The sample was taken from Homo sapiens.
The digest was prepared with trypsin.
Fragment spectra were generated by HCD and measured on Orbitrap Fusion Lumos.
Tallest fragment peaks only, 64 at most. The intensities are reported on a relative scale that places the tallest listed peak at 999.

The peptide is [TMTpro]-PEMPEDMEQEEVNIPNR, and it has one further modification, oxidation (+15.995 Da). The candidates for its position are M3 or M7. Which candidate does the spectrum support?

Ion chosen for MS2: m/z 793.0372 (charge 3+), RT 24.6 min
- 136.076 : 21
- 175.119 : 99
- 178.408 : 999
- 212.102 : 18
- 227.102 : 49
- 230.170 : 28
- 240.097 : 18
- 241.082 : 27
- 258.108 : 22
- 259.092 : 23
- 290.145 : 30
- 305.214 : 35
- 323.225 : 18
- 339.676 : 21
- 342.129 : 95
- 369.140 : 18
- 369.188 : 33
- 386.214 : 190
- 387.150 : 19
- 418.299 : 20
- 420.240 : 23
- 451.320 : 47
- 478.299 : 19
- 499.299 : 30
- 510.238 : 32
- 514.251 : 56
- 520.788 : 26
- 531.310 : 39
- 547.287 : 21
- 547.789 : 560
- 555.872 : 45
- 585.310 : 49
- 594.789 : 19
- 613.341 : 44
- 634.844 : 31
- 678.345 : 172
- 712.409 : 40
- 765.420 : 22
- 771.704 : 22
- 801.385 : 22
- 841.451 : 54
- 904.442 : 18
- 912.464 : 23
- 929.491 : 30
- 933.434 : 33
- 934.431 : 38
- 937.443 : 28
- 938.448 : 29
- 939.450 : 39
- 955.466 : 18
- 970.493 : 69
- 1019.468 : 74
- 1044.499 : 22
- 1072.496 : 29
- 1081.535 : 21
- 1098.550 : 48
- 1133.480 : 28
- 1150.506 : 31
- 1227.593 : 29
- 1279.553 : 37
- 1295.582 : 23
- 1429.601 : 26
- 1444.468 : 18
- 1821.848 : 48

ion(s): b3 at 678.345, b5 at 904.442 and b6 at 1019.468 | fits: M3 | does not fit: M7. The answer is M3, corresponding to [TMTpro]-PEM[Oxidation]PEDMEQEEVNIPNR.

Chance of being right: 99%
Peaks accounted for: y3 = 386.214; b3 = 678.345; y1 = 175.119; PED internal = 342.129; b6 = 1019.468; y8 = 970.493; y7 = 841.451; y9 = 1098.550; y5 = 613.341; y6 = 712.409; b2 = 531.310; b8 = 1279.553; cleaved tag = 305.214; y3-17 = 369.188; b7 = 1150.506; y4 = 499.299; y10 = 1227.593; parent-64^3 = 771.704; y9-17 = 1081.535; EQE internal = 387.150; b6-64 = 955.466; b5 = 904.442; EQE-18 internal = 369.140